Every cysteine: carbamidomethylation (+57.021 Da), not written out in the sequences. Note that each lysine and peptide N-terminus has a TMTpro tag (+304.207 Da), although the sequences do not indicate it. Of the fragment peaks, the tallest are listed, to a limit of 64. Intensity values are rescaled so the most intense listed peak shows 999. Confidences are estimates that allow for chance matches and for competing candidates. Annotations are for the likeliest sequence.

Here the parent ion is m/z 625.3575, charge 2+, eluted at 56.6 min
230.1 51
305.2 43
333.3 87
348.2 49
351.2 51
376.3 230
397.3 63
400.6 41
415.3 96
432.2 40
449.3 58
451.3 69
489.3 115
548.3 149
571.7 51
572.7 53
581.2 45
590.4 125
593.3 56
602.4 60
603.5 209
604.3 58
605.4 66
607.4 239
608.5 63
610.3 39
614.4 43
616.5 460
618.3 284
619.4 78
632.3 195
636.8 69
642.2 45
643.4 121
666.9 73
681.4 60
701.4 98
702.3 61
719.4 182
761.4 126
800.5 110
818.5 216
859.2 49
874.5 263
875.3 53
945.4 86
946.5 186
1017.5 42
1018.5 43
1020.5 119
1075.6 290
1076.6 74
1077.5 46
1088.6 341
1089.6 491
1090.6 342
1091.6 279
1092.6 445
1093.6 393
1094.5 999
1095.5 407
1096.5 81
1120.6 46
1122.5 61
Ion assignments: 432.2 y3 | 632.3 y5 | 761.4 y6 | 874.5 y7 | 376.3 b1 | 489.3 b2 | 618.3 b3 | 719.4 b4 | 818.5 b5 | 946.5 b6 | 1075.6 b7 | 614.4 y5-H2O | 701.4 b4-H2O | 800.5 b5-H2O | 348.2 a1 | 590.4 a3 | 616.5 precursor-H2O++ | 619.4 b3 M+1 | 875.3 y7 M+1 | 1076.6 b7 M+1
Proposed sequence: ALETVQER
Certainty: 0.99
Modifications: only the fixed ones
Monoisotopic mass: 1248.6999 Da
Precursor mass error: +0.5 ppm
Matched intensity: 34%
Bond coverage: 7 of 7
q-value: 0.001
From protein: Gasdermin-A (GSDMA, Q96QA5)
Position in protein: 124-131
Protein's organism: Homo sapiens

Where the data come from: Sample species: Homo sapiens. Experimental condition: strain: HEK293; material: streptavidin pulldown of cell lysate; extract: biotinylated proteins (BASU proximity labelling, streptavidin enrichment); mixed conditions: ZIKV sfRNA-BoxB or control RNA motif, Zika virus or mock infection. Enzyme used for proteolysis: trypsin. Spectra from Q Exactive HF, fragmentation method CID. Fragments were measured at unit resolution, so match them within 0.5 m/z.